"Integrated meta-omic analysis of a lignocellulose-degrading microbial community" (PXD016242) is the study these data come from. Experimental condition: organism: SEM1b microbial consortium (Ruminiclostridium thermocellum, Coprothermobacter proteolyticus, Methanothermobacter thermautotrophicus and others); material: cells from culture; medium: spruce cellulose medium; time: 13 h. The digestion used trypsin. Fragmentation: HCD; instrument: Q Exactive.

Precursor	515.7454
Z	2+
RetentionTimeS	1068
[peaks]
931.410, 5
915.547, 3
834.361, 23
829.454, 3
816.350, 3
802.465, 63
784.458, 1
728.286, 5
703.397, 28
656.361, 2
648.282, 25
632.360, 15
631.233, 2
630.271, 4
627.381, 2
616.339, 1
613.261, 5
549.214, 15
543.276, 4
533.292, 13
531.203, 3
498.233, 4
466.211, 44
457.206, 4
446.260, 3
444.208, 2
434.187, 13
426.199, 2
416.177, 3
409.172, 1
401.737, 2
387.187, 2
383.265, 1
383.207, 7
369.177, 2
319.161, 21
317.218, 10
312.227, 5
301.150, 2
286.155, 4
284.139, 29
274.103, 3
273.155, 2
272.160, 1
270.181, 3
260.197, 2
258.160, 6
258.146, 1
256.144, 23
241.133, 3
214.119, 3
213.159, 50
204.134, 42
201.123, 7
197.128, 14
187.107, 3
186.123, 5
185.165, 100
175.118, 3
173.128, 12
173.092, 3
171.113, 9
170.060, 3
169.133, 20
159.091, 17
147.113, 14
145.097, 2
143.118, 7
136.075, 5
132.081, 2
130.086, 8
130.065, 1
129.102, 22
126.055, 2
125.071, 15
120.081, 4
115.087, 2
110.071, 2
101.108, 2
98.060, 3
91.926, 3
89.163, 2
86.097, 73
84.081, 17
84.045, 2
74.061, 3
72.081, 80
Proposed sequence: VPWVDDN(deam)GK (high)
Modifications: deamidation on N7 | Molecular formula: C46H67N11O16 | Precursor mass error: -0.5 ppm | Share of listed intensity explained: 43% | Bonds covered: 8 of 8
Peak assignments: 72.081: V immonium | 84.081: K-NH3 immonium | 101.108: K immonium | 129.102: y1-H2O | 130.086: y1-NH3 | 147.113: y1 | 159.091: W immonium | 169.133: a2 | 186.123: y2-H2O | 187.107: y2-NH3 | 197.128: b2 | 204.134: y2 | 301.150: y3-H2O | 319.161: y3 | 383.207: b3 | 409.172: y7-NH3 2+ | 416.177: y4-H2O | 434.187: y4 | 457.206: y8-H2O 2+ | 466.211: y8 2+ | 498.233: internal PWVD | 531.203: y5-H2O | 549.214: y5 | 613.261: internal PWVDD | 630.271: y6-H2O | 648.282: y6 | 728.286: internal PWVDDN(deam) | 816.350: y7-H2O | 834.361: y7 | 931.410: y8